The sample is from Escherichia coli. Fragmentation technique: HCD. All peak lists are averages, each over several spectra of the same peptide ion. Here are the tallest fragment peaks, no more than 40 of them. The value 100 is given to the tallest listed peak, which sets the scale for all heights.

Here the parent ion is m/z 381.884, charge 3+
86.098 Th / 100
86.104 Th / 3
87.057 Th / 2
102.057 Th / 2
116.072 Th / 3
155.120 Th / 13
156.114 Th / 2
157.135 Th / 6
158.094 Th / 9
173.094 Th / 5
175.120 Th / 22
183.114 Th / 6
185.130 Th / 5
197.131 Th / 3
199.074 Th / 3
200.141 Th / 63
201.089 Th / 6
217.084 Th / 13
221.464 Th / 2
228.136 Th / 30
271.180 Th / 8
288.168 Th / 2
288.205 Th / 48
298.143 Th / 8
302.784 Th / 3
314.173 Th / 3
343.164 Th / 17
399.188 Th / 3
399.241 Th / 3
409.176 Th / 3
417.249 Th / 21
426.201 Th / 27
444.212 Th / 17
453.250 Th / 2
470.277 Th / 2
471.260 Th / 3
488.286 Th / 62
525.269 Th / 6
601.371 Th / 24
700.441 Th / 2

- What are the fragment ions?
  175.120 → y1 +R
288.205 → y2 +L
417.249 → y3 +E
488.286 → y4 +A
601.371 → y5 +L
700.441 → y6 +V
228.136 → b2 +(+57.02)-GI
343.164 → b3 +D
444.212 → b4 +T
158.094 → y1-NH3
271.180 → y2-NH3
399.241 → y3-H2O
470.277 → y4-H2O
471.260 → y4-NH3
426.201 → b4-H2O
525.269 → b5-H2O
87.057 → a1
200.141 → a2
157.135 → LA-CO internal
173.094 → AE-CO internal
185.130 → LA internal
199.074 → DT-H2O internal
201.089 → AE internal
217.084 → DT internal
314.173 → LAE internal
86.098 → imm. L/I
102.057 → imm. E

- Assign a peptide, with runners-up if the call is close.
  (+57.02)-GIDTVLAELR
Chance of being right: 99%

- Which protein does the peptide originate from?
  Large ribosomal subunit protein bL28 (rpmB, P0A7M2), residues 63 to 72.

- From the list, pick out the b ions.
  b2, b3 and b4.

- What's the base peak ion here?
  m/z 86.098 is identified as imm. L/I, representing the immonium ion of leucine or isoleucine.